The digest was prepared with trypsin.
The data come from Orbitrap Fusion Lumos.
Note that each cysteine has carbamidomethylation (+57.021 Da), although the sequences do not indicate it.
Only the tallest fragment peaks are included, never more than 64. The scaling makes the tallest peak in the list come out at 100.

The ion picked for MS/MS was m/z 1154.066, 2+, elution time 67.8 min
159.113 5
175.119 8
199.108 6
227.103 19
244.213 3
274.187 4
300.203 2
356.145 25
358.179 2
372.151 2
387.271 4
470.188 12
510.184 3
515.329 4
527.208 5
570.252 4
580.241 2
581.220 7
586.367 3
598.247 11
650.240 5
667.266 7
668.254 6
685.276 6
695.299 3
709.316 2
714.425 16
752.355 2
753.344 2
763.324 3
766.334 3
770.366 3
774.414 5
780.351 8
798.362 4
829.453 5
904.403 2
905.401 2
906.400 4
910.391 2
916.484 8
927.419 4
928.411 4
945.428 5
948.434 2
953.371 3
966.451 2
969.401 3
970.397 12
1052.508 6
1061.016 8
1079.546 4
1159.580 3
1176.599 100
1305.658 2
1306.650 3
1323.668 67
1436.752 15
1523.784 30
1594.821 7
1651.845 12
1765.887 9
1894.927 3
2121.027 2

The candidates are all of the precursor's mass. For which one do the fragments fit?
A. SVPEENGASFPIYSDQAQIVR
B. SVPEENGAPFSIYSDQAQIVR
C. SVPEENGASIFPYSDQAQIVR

SVPEENGASIFPYSDQAQIVR, option C. Ion matches (b and y): 17 for A, 16 for B and 19 for C.

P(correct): 0.99
Fragment assignments: 159.113 = a2; 175.119 = y1; 199.108 = PE-CO internal; 227.103 = PE internal; 274.187 = y2; 356.145 = PEE internal; 372.151 = ENGA internal; 387.271 = y3; 470.188 = PEEN internal; 515.329 = y4; 527.208 = PEENG internal; 586.367 = y5; 598.247 = PEENGA internal; 695.299 = b7-H2O; 714.425 = y6; 766.334 = b8-H2O; 829.453 = y7; 916.484 = y8; 966.451 = b10-H2O; 1052.508 = y19-NH3²⁺; 1061.016 = y19²⁺; 1079.546 = y9; 1159.580 = y10-NH3; 1176.599 = y10; 1305.658 = y11-H2O; 1306.650 = y11-NH3; 1323.668 = y11; 1436.752 = y12; 1523.784 = y13; 1594.821 = y14; 1651.845 = y15; 1765.887 = y16; 1894.927 = y17; 2121.027 = y19